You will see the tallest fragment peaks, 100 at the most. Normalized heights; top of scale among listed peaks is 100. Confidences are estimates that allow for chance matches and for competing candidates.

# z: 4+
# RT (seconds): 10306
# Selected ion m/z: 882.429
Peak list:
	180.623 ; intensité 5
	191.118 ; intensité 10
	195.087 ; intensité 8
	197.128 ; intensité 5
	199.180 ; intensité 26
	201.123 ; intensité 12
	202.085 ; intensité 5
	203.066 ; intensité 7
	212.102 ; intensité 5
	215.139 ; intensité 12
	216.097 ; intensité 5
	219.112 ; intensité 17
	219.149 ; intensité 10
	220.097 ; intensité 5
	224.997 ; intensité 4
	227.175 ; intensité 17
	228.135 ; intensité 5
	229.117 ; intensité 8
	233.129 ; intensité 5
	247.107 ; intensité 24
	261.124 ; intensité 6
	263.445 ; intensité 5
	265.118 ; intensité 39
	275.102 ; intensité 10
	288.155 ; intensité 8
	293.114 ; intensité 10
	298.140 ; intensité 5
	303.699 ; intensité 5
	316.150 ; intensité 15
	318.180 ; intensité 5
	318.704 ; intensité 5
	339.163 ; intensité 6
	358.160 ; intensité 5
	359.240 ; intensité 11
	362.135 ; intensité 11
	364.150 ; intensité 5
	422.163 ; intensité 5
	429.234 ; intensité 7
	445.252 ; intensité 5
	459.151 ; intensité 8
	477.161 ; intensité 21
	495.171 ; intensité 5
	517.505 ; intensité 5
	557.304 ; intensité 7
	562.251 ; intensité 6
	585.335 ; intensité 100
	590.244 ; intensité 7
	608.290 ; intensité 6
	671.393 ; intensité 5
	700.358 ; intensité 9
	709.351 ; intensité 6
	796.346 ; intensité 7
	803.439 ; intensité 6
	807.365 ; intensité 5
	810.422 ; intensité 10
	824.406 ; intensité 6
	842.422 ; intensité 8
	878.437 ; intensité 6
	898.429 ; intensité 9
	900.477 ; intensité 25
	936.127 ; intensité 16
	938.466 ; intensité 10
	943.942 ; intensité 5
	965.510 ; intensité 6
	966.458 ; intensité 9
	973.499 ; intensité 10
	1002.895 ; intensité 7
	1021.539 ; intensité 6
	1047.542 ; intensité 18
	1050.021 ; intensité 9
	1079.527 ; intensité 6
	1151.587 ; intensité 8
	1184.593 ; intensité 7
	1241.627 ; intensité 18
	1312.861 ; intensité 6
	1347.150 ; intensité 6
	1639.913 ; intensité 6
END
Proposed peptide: EYSDIIIEDFTTSDKAATNAVGHFSIDPEALR picked at isotope +1
How sure: medium
Other candidates: EYSDIIIEDFTTSDKAATN[Deamidated]AVGHFSIDPEALR (very low)
The 1 Da shift has two readings: isotope or deamidation.
Neutral mass: 3525.687 Da (M+1 peak)
Marked peaks for the leading candidate:
internal-AVG 228.135
a2 265.118
b2-H2O 275.102
b2 293.114
internal-PEA 298.140
internal-SDI 316.150
internal-IED 358.160
y3 359.240
b3-H2O 362.135
internal-DFT 364.150
internal-SDII 429.234
b4-H2O 477.161
b4 495.171
y5 585.335
b5-H2O 590.244
y6 700.358
y8 900.477
y27^3+ 973.499
y9 1047.542
y20^2+ 1050.021
y10 1184.593
y11 1241.627

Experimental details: Species sampled: Chlorobaculum tepidum TLS. Protease for the digest: trypsin. Fragmentation was done with HCD.